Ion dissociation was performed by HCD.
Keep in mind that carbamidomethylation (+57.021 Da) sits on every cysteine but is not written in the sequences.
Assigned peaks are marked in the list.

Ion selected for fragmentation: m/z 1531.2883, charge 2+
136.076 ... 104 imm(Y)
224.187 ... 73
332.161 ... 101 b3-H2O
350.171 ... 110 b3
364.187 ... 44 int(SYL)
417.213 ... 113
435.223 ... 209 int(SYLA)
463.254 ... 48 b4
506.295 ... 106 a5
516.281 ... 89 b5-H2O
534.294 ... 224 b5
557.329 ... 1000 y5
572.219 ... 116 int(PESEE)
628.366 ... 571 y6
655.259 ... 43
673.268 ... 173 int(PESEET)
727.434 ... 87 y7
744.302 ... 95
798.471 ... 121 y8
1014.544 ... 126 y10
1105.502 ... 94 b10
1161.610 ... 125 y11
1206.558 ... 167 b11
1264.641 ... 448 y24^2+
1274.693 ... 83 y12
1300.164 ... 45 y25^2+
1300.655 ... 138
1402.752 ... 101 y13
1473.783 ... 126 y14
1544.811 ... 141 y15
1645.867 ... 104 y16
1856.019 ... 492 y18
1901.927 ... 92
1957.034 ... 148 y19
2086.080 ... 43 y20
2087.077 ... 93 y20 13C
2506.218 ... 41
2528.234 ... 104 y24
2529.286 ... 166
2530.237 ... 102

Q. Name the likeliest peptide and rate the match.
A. VSYLAPESEETPLTAAQLFSEAVAPAIEK (very strong, 99%)

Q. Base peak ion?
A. The peak at m/z 557.329 belongs to y5, i.e. the last 5 residues (PAIEK), charge 1+.